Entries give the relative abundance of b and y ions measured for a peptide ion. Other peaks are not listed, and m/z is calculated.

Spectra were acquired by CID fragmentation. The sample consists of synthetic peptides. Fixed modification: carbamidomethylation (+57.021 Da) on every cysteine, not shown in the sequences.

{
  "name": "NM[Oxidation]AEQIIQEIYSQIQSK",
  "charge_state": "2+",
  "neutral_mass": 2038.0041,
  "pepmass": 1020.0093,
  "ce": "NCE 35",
  "m_z": [333.123, 362.203, 462.165, 475.287, 483.766, 590.224, 603.346, 668.859, 690.378, 703.308, 789.430, 816.392, 853.441, 889.470, 944.451, 962.988, 966.525, 1073.493, 1095.568, 1186.577, 1223.627, 1336.711, 1349.641, 1436.673, 1449.795, 1564.731, 1577.853, 1677.815, 1706.896, 1777.933, 1805.874, 1892.906],
  "rel": [3, 12, 20, 36, 3, 14, 31, 3, 94, 42, 9, 52, 100, 11, 25, 19, 73, 28, 44, 72, 94, 88, 52, 25, 30, 17, 22, 44, 11, 11, 14, 3],
  "assignment": ["b3", "y3", "b4", "y4", "y8^2", "b5", "y5", "y11^2", "y6", "b6", "y13^2", "b7", "y7", "y15^2", "b8", "y16^2", "y8", "b9", "y9", "b10", "y10", "y11", "b11", "b12", "y12", "b13", "y13", "b14", "y14", "y15", "b15", "b16"]
}

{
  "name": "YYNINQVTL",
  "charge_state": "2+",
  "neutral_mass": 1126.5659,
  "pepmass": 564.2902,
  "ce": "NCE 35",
  "m_z": [233.150, 327.134, 332.218, 441.177, 460.277, 554.261, 574.320, 668.304, 687.404, 796.362, 801.446, 895.431, 996.479],
  "rel": [32, 3, 16, 25, 11, 100, 26, 9, 4, 24, 1, 46, 26],
  "assignment": ["y2", "b2", "y3", "b3", "y4", "b4", "y5", "b5", "y6", "b6", "y7", "b7", "b8"]
}

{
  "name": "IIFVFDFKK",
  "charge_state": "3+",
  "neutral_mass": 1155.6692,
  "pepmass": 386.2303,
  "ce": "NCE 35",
  "m_z": [211.642, 227.175, 465.758, 522.300, 684.372],
  "rel": [3, 9, 100, 9, 4],
  "assignment": ["y3^2", "b2", "y7^2", "y8^2", "y5"]
}

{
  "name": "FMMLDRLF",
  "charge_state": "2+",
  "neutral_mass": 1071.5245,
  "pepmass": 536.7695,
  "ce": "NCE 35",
  "m_z": [166.086, 279.116, 397.688, 410.157, 435.271, 454.230, 463.235, 523.241, 550.298, 638.268, 663.382, 794.369, 907.453, 925.463],
  "rel": [3, 29, 8, 10, 5, 6, 3, 7, 23, 3, 32, 100, 18, 3],
  "assignment": ["y1", "b2", "b6^2", "b3", "y3", "b7^2", "y7^2", "b4", "y4", "b5", "y5", "b6", "b7", "y7"]
}

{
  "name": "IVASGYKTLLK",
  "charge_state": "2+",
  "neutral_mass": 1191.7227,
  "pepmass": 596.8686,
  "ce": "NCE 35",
  "m_z": [213.160, 260.197, 284.197, 371.229, 373.281, 411.758, 428.250, 455.274, 467.274, 474.329, 490.792, 540.327, 602.424, 719.409, 765.487, 820.456, 822.508, 909.540, 933.540, 980.578, 1046.625],
  "rel": [12, 3, 5, 2, 2, 3, 2, 12, 1, 7, 100, 31, 2, 2, 7, 3, 17, 23, 7, 68, 14],
  "assignment": ["b2", "y2", "b3", "b4", "y3", "y7^2", "b5", "y8^2", "b9^2", "y4", "y9^2", "y10^2", "y5", "b7", "y6", "b8", "y7", "y8", "b9", "y9", "b10"]
}

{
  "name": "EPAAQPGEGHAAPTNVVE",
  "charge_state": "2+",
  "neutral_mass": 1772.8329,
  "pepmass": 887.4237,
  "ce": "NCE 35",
  "m_z": [497.235, 639.310, 651.310, 658.341, 703.339, 714.829, 729.378, 738.857, 764.363, 774.376, 780.352, 800.415, 813.897, 974.433, 994.495, 1045.470, 1116.507, 1123.538, 1180.559, 1277.612, 1314.607, 1405.671, 1428.650],
  "rel": [8, 5, 3, 63, 5, 5, 8, 5, 38, 3, 3, 6, 52, 3, 13, 8, 38, 2, 3, 100, 2, 3, 2],
  "assignment": ["b5", "y13^2", "b7", "y6", "y14^2", "b15^2", "y7", "y15^2", "b16^2", "y16^2", "b8", "y8", "b17^2", "b10", "y10", "b11", "b12", "y11", "y12", "y13", "b14", "y14", "b15"]
}

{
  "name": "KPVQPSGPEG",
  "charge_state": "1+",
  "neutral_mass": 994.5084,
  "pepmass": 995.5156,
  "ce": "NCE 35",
  "m_z": [302.135, 325.223, 359.156, 453.282, 543.241, 637.367, 671.299, 694.388, 770.368, 867.421, 920.484],
  "rel": [8, 2, 6, 29, 100, 20, 52, 27, 20, 26, 59],
  "assignment": ["y3", "b3", "y4", "b4", "y6", "b6", "y7", "b7", "y8", "y9", "b9"]
}

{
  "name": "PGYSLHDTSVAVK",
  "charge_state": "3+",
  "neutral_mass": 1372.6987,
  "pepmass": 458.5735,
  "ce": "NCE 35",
  "m_z": [147.113, 155.081, 246.181, 317.218, 318.145, 328.164, 385.677, 405.177, 416.287, 428.730, 436.201, 479.717, 485.272, 503.319, 518.261, 529.251, 564.770, 604.366, 610.320, 614.304, 638.830, 655.320, 719.393, 856.452, 958.427, 1128.532],
  "rel": [6, 4, 3, 3, 1, 23, 34, 2, 5, 18, 11, 8, 4, 6, 12, 16, 21, 20, 33, 2, 100, 1, 37, 4, 2, 4],
  "assignment": ["y1", "b2", "y2", "y3", "b3", "b6^2", "b7^2", "b4", "y4", "y8^2", "b8^2", "b9^2", "y9^2", "y5", "b5", "b10^2", "b11^2", "y6", "y11^2", "b12^2", "y12^2", "b6", "y7", "y8", "b9", "b11"]
}

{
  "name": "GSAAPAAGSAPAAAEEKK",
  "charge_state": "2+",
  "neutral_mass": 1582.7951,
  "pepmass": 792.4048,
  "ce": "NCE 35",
  "m_z": [275.208, 287.135, 384.188, 404.250, 455.225, 526.262, 533.293, 565.296, 583.283, 600.815, 604.330, 649.341, 670.315, 675.367, 684.859, 720.378, 741.353, 746.404, 843.457, 909.442, 914.494, 980.480, 1001.526, 1051.517, 1058.548, 1129.585, 1180.559, 1200.622, 1297.675, 1309.602, 1437.697],
  "rel": [3, 4, 4, 3, 7, 8, 5, 10, 3, 2, 7, 100, 4, 5, 27, 7, 8, 2, 53, 1, 18, 2, 14, 2, 59, 18, 3, 6, 46, 4, 2],
  "assignment": ["y2", "b4", "b5", "y3", "b6", "b7", "y4", "y12^2", "b8", "y13^2", "y5", "y14^2", "b9", "y6", "y15^2", "y16^2", "b10", "y7", "y8", "b12", "y9", "b13", "y10", "b14", "y11", "y12", "b15", "y13", "y14", "b16", "b17"]
}

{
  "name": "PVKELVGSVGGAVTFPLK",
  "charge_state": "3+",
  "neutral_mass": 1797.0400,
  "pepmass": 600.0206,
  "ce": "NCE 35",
  "m_z": [197.128, 227.637, 260.197, 325.223, 333.713, 352.721, 357.250, 362.224, 388.239, 405.740, 416.750, 445.261, 454.266, 455.274, 483.785, 494.795, 504.318, 512.295, 538.311, 547.814, 567.350, 605.366, 616.356, 647.872, 666.419, 672.898, 704.434, 721.406, 723.440, 737.419, 769.932, 775.471, 801.467, 810.472, 826.475, 832.493, 851.001, 889.514, 909.540, 966.562, 988.583, 1023.583, 1094.620, 1132.636],
  "rel": [2, 1, 2, 4, 3, 4, 21, 2, 3, 5, 2, 5, 5, 38, 9, 9, 35, 10, 7, 23, 19, 30, 5, 23, 20, 5, 48, 10, 10, 8, 8, 21, 19, 18, 10, 40, 7, 100, 7, 3, 4, 2, 3, 3],
  "assignment": ["b2", "b4^2", "y2", "b3", "b6^2", "y6^2", "y3", "b7^2", "y7^2", "b8^2", "y8^2", "y9^2", "b4", "b9^2", "b10^2", "y10^2", "y4", "b11^2", "y11^2", "b12^2", "b5", "y5", "y13^2", "b14^2", "b6", "y14^2", "y6", "b15^2", "b7", "y15^2", "b16^2", "y7", "y16^2", "b8", "b17^2", "y8", "y17^2", "y9", "b9", "b10", "y10", "b11", "b12", "y12"]
}